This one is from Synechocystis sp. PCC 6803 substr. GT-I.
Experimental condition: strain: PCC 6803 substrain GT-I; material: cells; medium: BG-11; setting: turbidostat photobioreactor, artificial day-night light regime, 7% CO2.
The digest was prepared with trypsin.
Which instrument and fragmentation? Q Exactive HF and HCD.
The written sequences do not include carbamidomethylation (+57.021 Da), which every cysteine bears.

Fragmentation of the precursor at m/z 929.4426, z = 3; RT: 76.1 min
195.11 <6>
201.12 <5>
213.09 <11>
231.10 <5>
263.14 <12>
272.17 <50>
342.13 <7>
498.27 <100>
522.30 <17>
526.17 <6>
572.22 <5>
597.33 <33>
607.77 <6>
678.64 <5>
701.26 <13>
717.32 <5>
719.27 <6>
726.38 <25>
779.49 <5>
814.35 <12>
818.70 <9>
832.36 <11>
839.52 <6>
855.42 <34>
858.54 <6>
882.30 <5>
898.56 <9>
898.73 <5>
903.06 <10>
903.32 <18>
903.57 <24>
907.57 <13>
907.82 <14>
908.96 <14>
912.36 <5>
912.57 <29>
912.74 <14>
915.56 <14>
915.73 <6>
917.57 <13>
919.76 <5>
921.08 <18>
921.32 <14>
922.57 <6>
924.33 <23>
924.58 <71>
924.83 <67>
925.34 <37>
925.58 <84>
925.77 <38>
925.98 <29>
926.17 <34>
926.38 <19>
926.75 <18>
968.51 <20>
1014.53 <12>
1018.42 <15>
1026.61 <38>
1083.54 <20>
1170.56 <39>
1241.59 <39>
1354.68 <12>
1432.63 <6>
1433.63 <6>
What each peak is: 213.09 is b2-18 | 231.10 is b2 | 272.17 is y2 | 342.13 is b3-18 | 498.27 is y4 | 572.22 is b5-18 | 597.33 is y5 | 701.26 is b6-18 | 719.27 is b6 | 726.38 is y6 | 814.35 is b7-18 | 832.36 is b7 | 855.42 is y7 | 968.51 is y8 | 1018.42 is b9 | 1083.54 is y9 | 1170.56 is y10 | 1241.59 is y11 | 1354.68 is y12 | 1432.63 is b13 | 1433.63 is b13 M+1
Best candidate: ETETEEIGEITEAIASDLEEVPEPR
Probability correct: 99%
Modifications: none | Chemical formula: C117H188N28O50 | Measured neutral mass: 2785.306 Da | Residues the ladder does not order: E1-T2, E3-E6, G8-E9, I10-A13, P22-E23, P24-R25